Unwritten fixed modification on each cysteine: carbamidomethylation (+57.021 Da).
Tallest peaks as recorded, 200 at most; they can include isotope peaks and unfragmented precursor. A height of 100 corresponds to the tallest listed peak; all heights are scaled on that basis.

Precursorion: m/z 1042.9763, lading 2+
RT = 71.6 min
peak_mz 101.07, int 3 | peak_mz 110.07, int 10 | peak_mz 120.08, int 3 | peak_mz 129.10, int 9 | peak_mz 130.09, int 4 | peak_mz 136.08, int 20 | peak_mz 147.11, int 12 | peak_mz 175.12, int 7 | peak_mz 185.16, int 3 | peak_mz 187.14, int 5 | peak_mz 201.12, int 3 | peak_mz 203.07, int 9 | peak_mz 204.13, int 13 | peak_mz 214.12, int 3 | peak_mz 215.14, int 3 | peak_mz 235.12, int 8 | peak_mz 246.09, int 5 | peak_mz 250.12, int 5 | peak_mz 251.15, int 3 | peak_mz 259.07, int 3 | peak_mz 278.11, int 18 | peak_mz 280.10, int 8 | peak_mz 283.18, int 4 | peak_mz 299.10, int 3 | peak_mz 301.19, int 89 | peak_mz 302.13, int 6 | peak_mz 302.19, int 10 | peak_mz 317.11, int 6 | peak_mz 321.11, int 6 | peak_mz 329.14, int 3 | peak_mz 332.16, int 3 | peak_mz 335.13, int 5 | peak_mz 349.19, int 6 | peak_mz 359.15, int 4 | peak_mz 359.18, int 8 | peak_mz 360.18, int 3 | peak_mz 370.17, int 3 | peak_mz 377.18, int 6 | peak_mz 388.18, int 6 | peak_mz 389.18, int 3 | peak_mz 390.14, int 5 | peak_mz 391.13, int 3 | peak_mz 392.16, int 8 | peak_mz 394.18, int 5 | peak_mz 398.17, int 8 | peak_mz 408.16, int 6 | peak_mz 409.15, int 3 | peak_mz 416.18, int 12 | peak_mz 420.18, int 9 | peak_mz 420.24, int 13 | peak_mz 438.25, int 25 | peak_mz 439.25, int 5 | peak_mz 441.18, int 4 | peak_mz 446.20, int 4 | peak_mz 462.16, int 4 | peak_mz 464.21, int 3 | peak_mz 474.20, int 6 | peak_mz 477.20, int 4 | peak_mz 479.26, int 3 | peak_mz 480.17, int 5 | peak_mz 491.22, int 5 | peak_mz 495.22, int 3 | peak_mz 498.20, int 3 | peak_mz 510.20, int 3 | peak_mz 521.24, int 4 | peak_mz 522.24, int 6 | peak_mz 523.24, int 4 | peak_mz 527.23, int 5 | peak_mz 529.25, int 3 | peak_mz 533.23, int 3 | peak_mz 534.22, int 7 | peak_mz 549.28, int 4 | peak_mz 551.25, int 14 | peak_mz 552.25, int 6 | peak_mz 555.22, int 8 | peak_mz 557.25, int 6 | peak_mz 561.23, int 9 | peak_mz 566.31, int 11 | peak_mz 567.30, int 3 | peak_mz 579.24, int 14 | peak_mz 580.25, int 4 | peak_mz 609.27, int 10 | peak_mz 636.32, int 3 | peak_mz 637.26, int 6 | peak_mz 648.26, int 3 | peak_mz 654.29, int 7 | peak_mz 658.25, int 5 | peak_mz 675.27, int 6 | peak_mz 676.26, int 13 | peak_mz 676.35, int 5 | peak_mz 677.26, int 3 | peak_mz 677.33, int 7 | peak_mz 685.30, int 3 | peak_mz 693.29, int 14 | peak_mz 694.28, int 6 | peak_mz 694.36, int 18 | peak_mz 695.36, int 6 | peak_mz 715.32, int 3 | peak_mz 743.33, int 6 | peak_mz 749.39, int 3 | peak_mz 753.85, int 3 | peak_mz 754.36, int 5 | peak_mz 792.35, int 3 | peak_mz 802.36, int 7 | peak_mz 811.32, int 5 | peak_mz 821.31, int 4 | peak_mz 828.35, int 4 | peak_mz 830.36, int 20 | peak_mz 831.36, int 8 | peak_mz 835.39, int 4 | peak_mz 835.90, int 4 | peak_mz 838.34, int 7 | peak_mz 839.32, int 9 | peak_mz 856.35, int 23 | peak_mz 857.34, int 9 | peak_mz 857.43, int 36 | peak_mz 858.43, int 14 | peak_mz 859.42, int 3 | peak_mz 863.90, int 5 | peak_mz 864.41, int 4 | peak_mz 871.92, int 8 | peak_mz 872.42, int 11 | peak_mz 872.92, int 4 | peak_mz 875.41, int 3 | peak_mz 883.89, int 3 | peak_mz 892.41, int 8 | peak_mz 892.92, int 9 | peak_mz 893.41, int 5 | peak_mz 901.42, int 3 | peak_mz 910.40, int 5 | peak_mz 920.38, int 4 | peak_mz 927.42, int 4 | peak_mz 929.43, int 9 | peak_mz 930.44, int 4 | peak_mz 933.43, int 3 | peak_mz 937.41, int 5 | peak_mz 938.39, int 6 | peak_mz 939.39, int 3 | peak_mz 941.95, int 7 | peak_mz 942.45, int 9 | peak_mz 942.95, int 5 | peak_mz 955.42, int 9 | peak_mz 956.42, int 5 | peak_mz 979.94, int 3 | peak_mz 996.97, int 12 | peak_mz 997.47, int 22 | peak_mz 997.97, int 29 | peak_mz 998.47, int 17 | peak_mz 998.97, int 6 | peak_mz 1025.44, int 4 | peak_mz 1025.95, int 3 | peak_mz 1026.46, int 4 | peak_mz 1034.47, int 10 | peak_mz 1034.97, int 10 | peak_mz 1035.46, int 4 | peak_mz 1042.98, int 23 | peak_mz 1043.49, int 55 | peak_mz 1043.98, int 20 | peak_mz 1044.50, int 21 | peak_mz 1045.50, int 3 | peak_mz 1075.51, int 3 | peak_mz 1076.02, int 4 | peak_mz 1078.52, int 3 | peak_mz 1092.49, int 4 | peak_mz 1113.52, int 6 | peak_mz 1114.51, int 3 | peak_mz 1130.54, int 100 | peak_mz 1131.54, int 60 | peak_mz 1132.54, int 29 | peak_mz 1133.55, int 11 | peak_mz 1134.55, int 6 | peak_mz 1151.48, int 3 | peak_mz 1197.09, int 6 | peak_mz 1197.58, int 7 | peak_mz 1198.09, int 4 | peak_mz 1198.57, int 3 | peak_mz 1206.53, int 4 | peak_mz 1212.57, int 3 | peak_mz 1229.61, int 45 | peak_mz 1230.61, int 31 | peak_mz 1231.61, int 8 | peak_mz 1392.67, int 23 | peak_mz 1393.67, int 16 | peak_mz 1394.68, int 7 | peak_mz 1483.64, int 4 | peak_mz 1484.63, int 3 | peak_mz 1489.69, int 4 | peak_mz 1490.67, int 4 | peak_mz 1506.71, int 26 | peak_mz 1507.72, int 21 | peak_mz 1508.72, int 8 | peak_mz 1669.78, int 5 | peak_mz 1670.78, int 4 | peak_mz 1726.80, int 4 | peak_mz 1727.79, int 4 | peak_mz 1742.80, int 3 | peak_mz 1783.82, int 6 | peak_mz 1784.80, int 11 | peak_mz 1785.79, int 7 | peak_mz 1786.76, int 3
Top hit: SDVGGYNYVSWYQQHPGK
Estimated confidence: secure, 99%
Chemical formula: C95H129N25O29
Intensity explained: 67%
Backbone bonds with an ion: 15 of 17
Measured neutral mass: 2083.938 Da
Identified fragments: y1 = 147.11, y2 = 204.13, y3 = 301.19, y4 = 438.25, y5 = 566.31, y6 = 694.36, y7 = 857.43, y9 = 1130.54, y10 = 1229.61, y11 = 1392.67, y12 = 1506.71, y12 2+ = 753.85, y13 = 1669.78, y13 2+ = 835.39, y14 = 1726.80, y14 2+ = 863.90, y15 = 1783.82, y15 2+ = 892.41, y16 2+ = 941.95, b2 = 203.07, b3 = 302.13, b5 = 416.18, b6 = 579.24, b7 = 693.29, b8 = 856.35, b9 = 955.42, y1-H2O = 129.10, y1-NH3 = 130.09, y3-H2O = 283.18, y4-H2O = 420.24, y5-NH3 = 549.28, y6-NH3 = 677.33, y9-NH3 = 1113.52, y10-NH3 = 1212.57, y12-NH3 = 1489.69, y16-NH3 2+ = 933.43, b5-H2O = 398.17, b6-H2O = 561.23, b7-H2O = 675.27, b7-NH3 = 676.26, b8-H2O = 838.34, b8-NH3 = 839.32, b9-H2O = 937.41, b9-NH3 = 938.39, a5 = 388.18, a6 = 551.25, a8 = 828.35, a9 = 927.42, parent-NH3 2+ = 1034.47, parent 2+ = 1042.98, internal-VGG = 214.12, internal-HP = 235.12, internal-YN-CO = 250.12, internal-YN = 278.11, internal-DVGG = 329.14, internal-GYN = 335.13, internal-NYV = 377.18, internal-GGYN = 392.16, internal-QQH = 394.18, internal-YNY = 441.18, internal-NYVS = 464.21, internal-GYNY = 498.20, internal-YQQH = 557.25, imm Q = 101.07, imm H = 110.07, imm Y = 136.08, y3 isotope = 302.19, y4 isotope = 439.25, a6 isotope = 552.25, y5 isotope = 567.30, b6 isotope = 580.25, b7-NH3 isotope = 677.26, b7 isotope = 694.28, y6 isotope = 695.36, y12 2+ isotope = 754.36, y13 2+ isotope = 835.90, b8 isotope = 857.34, y7 isotope = 858.43, y14 2+ isotope = 864.41, y15 2+ isotope = 892.92, y15 2+ 2nd isotope = 893.41, b9-NH3 isotope = 939.39, y16 2+ isotope = 942.45, y16 2+ 2nd isotope = 942.95, b9 isotope = 956.42, parent-NH3 2+ isotope = 1034.97, parent 2+ isotope = 1043.49, y9 isotope = 1131.54, y9 2nd isotope = 1132.54, y9 3rd isotope = 1133.55, y10 isotope = 1230.61, y10 2nd isotope = 1231.61, y11 isotope = 1393.67, y11 2nd isotope = 1394.68, y12 isotope = 1507.72, y12 2nd isotope = 1508.72, y13 isotope = 1670.78, y14 isotope = 1727.79

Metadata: The biological material was derived from Homo sapiens. Spectra were acquired by HCD fragmentation.